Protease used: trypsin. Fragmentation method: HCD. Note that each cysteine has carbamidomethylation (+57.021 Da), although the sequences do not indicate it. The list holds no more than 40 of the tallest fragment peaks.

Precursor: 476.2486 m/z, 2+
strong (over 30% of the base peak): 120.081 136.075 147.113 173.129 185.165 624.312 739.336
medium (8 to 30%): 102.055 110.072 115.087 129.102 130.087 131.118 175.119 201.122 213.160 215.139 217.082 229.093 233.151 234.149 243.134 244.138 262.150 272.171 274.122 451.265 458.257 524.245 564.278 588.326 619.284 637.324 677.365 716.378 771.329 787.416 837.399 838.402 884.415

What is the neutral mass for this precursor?
It comes to 950.483 Da, via (m/z − 1.00728) × 2.

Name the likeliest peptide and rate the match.
IVDFTNSR [99%]

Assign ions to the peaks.
m/z 739.336: y6
m/z 185.165: a2
m/z 120.081: immonium F
m/z 624.312: y5
m/z 175.119: y1
m/z 838.402: y7
m/z 213.160: b2
m/z 262.150: y2
m/z 244.138: y2-18